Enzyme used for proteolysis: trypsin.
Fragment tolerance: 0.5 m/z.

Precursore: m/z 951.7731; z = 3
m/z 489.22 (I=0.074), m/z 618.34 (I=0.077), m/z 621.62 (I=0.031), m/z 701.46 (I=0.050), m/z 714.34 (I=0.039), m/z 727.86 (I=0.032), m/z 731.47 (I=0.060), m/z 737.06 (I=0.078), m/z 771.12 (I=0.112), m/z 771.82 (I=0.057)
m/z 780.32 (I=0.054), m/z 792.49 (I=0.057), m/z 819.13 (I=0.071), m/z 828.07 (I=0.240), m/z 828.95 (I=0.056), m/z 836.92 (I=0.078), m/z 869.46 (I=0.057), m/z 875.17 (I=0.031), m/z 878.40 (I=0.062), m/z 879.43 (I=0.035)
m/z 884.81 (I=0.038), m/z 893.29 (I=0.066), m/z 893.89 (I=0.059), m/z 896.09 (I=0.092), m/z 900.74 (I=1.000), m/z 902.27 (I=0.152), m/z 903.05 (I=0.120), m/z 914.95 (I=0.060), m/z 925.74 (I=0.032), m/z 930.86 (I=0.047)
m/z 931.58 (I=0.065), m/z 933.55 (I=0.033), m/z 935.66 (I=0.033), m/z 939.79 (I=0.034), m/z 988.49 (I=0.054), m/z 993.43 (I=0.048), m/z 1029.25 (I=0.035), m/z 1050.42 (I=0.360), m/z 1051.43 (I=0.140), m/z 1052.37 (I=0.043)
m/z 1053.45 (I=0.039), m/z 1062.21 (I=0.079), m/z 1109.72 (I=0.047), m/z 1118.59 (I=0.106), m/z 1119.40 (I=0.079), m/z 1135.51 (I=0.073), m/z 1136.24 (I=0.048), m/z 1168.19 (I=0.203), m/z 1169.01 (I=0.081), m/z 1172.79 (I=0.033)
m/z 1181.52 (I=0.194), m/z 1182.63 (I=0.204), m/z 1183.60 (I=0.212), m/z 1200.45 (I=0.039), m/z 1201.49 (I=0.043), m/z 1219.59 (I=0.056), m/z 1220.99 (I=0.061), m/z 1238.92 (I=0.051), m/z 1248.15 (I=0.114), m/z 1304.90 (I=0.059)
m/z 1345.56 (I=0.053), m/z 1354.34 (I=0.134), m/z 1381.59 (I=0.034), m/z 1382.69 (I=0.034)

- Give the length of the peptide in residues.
  25 residues in total.

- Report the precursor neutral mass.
  2852.297 Da, calculated as (m/z − 1.00728) × 3.

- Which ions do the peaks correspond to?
  489.22 = y4 | 618.34 = y5 | 731.47 = y6 | 878.40 = y7 | 993.43 = y8 | 1050.42 = y9 | 1181.52 = y10 | 1381.59 = y12 | 701.46 = b12 2+ | 780.32 = b14 2+ | 902.27 = b16 2+ | 930.86 = b17 2+ | 988.49 = b18 2+ | 1118.59 = b20 2+ | 1354.34 = b24 2+ | 828.07 = b15-H2O 2+ | 879.43 = y7 13C | 1051.43 = y9 13C | 1382.69 = y12 13C

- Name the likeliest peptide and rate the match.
  #1 DDPDDRPTFTQLASIMGDFLEENVK	high